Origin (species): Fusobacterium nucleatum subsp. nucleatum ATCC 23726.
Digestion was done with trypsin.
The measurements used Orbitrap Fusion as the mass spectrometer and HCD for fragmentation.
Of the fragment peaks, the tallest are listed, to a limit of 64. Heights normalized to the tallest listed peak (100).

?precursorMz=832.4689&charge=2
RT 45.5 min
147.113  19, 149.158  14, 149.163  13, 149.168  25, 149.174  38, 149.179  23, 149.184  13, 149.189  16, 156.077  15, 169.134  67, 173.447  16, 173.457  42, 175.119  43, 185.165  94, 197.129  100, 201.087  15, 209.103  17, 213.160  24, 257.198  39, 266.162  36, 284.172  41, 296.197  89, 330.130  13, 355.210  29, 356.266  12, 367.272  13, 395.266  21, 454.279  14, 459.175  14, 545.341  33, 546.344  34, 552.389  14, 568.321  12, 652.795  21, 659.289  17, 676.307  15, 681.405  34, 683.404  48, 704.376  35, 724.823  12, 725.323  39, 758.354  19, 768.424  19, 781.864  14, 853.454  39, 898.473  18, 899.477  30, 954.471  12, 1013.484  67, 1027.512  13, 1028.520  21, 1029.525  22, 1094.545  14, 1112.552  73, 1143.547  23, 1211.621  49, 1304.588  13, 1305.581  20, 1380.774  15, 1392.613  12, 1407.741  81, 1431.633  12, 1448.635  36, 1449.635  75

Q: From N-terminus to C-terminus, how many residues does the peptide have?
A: A total of 15 residues.

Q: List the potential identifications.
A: KKPVVVC(cam)GDLNVAHK
Match confidence: 99%

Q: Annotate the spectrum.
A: 147.11 y1; 257.20 b2; 266.16 y2-H2O; 284.17 y2; 296.20 int(PVV); 355.21 y3; 395.27 int(PVVV); 454.28 y4; 552.39 b5; 568.32 y5; 681.41 y6; 704.38 y13 2+; 768.42 y14 2+; 853.45 y8; 1013.48 y9; 1094.55 y10-H2O; 1112.55 y10; 1211.62 y11; 1380.77 b13; 1407.74 y13

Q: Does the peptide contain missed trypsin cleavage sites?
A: The count is 1, after K1.

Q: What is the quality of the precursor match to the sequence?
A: m/z (calc) = 832.4692; error = -0.4 ppm.

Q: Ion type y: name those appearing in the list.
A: y1, y2, y3, y4, y5, y6, y8, y9, y10, y11, y13 and y14.

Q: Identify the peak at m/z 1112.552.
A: Peak m/z 1112.552 -> y10: the last 10 residues (VCGDLNVAHK), charge 1+.